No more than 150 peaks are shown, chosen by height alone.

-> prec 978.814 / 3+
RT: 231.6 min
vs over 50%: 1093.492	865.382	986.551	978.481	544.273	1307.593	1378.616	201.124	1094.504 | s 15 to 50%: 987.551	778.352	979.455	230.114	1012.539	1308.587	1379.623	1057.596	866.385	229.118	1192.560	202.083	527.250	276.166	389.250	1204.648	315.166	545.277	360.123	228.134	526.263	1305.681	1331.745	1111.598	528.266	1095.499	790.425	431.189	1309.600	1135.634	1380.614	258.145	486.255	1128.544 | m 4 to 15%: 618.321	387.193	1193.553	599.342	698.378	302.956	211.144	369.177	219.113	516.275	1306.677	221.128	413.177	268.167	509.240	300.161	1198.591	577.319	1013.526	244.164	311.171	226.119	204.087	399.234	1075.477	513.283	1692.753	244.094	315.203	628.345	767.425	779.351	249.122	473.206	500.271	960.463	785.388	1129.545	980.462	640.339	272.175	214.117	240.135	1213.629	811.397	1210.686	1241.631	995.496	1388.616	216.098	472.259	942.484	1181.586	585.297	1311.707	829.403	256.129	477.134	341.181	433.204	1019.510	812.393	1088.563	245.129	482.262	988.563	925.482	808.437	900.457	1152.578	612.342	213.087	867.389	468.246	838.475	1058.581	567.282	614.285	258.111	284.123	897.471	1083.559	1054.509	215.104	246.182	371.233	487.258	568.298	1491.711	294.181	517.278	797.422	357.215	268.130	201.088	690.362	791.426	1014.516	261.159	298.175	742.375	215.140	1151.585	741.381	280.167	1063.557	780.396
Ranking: {"TQSNLPTSLEGLSNLADVDLSC[Carbamidomethyl]NDLTR via the M+1 peak": "fairly confident"}
Theoretical neutral mass: 2932.4084 Da; Bond coverage: 18 of 26; Source protein: Protein flightless-1 homolog (FLII, Q13045); Protein positions: 211-237; Species: Homo sapiens; Residues whose order the peaks leave open: T1-Q2, S3-N4, P6-T7, E10-G11, S13-N14, D19-L20, N23-D24, T26-R27
Fragment assignments:
201.124  int(SL)
202.083  int(SN)
211.144  int(LP)
213.087  b2-17
215.104  int(DV)
215.140  int(LT)
216.098  int(QS)
228.134  int(NL)
229.118  int(DL)
230.114  b2
240.135  int(GLS-18)
258.145  int(GLS)
276.166  y2
315.166  int(SNL)
371.233  y3-18
389.250  y3
413.177  b4-18
431.189  b4
516.275  a5
517.278  a5 M+1
526.263  b5-18
527.250  b5-17
528.266  int(PTSLE)
544.273  b5
545.277  b5 M+1
618.321  y5
742.375  b7
778.352  y6
779.351  y6 M+1
811.397  b8-18
812.393  b8-18 M+1
829.403  b8
865.382  y7
866.385  y7 M+1
867.389  y7 M+2
942.484  b9
960.463  y8-18
978.481  parent(3+)
1054.509  b10-17
1075.477  y9-18
1093.492  y9
1094.504  y9 M+1
1095.499  y9 M+2
1128.544  b11
1129.545  b11 M+1
1192.560  y10
1193.553  y10 M+1
1241.631  b12
1307.593  y11
1308.587  y11 M+1
1309.600  y11 M+2
1378.616  y12
1379.623  y12 M+1
1491.711  y13
1692.753  y15

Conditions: The sample originates from Homo sapiens. Sample conditions: material: cell line; strain: CAOV3. Digestion protease: trypsin. The technique used to fragment the peptides was HCD.